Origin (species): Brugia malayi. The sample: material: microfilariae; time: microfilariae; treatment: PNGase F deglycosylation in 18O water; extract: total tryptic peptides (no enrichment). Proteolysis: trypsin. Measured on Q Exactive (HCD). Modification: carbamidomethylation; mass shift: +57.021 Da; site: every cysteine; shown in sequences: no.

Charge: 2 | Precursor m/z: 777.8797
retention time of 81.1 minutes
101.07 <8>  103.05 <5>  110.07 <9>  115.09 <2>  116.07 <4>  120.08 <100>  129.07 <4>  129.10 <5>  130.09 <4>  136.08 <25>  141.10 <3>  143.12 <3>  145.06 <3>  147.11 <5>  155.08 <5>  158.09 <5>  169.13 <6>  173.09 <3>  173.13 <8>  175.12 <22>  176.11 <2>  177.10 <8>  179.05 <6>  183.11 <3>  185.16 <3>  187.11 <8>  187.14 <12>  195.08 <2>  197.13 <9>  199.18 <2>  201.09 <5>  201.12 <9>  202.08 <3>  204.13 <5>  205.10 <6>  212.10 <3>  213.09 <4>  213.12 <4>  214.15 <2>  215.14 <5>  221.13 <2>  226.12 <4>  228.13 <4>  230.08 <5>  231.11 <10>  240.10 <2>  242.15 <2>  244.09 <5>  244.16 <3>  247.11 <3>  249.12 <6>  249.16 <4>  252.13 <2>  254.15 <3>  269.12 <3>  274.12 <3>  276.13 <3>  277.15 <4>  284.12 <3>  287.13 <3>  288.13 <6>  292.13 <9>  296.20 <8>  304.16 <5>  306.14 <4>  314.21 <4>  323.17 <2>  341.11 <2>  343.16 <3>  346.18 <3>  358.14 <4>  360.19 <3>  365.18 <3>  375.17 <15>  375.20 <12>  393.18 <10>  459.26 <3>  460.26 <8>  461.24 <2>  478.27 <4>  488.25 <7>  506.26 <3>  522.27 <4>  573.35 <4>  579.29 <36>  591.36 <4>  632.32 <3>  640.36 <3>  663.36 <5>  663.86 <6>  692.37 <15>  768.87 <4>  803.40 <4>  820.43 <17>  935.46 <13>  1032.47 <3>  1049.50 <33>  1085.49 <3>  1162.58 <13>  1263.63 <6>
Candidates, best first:
* SGFTLNDQIGFAER (0.99)
Mods: none | Elemental formula: C68H103N19O23 | Share of listed intensity explained: 67% | Bonds covered: 12 of 13 | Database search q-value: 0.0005 | Protein match: BMA-ENPL-1, isoform b (bma-enpl-1, A0A1P6C609) | Residues: 728-741 | Species: Brugia malayi | Stretches of unproven order: S1-G2
Assignments: 175.12 y1 | 304.16 y2 | 375.20 y3 | 522.27 y4 | 579.29 y5 | 692.37 y6 | 820.43 y7 | 935.46 y8 | 1049.50 y9 | 1162.58 y10 | 1263.63 y11 | 632.32 y11++ | 145.06 b2 | 292.13 b3 | 393.18 b4 | 506.26 b5 | 158.09 y1-NH3 | 287.13 y2-NH3 | 803.40 y7-NH3 | 1032.47 y9-NH3 | 274.12 b3-H2O | 375.17 b4-H2O | 488.25 b5-H2O | 365.18 a4 | 478.27 a5 | 768.87 precursor-H2O++ | 173.09 int AE-CO | 177.10 int GF-CO | 187.14 int TL-CO | 197.13 int TL-H2O | 201.09 int AE | 202.08 int ND-CO | 205.10 int GF | 214.15 int QI-CO | 215.14 int TL | 221.13 int FT-CO | 228.13 int LN | 230.08 int ND | 231.11 int FT-H2O | 242.15 int QI | 244.09 int DQ | 249.12 int FT | 276.13 int GFA | 288.13 int GFT-H2O | 306.14 int GFT | 343.16 int LND | 358.14 int NDQ | 101.07 immonium Q | 120.08 immonium F